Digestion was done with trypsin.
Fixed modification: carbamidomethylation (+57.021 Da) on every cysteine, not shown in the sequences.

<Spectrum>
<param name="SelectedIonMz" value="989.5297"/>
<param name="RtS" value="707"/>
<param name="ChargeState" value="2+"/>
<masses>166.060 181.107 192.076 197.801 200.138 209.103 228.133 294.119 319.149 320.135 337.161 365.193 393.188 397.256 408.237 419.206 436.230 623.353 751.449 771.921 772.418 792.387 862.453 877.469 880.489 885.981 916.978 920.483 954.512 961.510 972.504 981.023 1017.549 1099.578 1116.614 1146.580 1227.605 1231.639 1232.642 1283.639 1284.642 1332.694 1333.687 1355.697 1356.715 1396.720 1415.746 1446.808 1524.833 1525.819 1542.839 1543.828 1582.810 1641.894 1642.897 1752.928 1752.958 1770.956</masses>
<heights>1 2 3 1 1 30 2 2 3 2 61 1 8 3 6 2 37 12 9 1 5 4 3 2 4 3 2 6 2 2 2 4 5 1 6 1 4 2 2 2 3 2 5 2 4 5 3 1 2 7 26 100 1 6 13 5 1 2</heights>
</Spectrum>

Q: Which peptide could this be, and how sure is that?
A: AHQVPITDVHEKPEHLK, high

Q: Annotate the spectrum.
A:
181.107  a2
200.138  internal QV-CO
209.103  b2
228.133  internal QV
319.149  b3-H2O
320.135  b3-NH3
337.161  b3
365.193  internal HQV
397.256  y3
408.237  a4
419.206  b4-NH3
436.230  b4
623.353  y5
751.449  y6
771.921  y13²⁺
862.453  b8
880.489  y7
961.510  b9
981.023  precursor-NH3²⁺
1017.549  y8
1099.578  y9-NH3
1116.614  y9
1227.605  b11
1231.639  y10
1232.642  y10 13C
1332.694  y11
1355.697  b12
1524.833  y13-H2O
1525.819  y13-NH3
1542.839  y13
1641.894  y14
1752.928  y15-NH3

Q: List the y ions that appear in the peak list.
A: y3, y5, y6, y7, y8, y9, y10, y11, y13 and y14.

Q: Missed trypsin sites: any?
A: Zero missed sites.

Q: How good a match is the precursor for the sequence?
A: Theoretical m/z = 989.5289, thus error = +0.8 ppm.